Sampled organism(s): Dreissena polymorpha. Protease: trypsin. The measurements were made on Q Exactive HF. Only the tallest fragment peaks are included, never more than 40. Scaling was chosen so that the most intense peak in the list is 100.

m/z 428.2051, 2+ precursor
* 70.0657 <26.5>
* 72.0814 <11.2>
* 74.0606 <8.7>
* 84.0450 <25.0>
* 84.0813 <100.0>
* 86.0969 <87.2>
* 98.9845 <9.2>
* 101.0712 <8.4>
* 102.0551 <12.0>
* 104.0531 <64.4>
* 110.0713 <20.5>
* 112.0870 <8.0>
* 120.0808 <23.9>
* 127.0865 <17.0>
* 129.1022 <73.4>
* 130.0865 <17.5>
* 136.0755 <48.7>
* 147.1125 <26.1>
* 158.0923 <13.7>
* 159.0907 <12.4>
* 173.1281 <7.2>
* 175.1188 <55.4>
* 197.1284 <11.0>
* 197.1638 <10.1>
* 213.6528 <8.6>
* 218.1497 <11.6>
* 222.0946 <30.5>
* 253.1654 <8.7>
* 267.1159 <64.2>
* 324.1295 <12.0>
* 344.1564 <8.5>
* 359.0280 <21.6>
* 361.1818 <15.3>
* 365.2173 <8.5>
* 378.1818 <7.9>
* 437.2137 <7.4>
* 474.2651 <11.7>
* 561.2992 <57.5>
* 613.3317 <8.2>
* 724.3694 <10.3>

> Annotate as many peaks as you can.
| m/z | ion |
|---|---|
| 86.10 | imm. L/I |
| 104.05 | imm. M |
| 267.12 | a2+ |
| 561.30 | y5+ |
| 175.12 | y1+ |
| 136.08 | imm. Y |
| 361.18 | y3+ |
| 158.09 | y1-NH3+ |
| 474.27 | y4+ |
| 724.37 | y6+ |
| 344.16 | y3-NH3+ |
| 112.09 | imm. R-NH3 |

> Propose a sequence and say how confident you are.
MYSLADR
Est. probability: 0.99
Also possible: nothing close

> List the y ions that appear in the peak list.
y1, y3, y4, y5 and y6.

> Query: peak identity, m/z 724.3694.
The peak at m/z 724.3694 comes from y6+, that is, the last 6 residues (YSLADR), charge 1+.

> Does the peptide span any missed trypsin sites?
Missed sites: 0.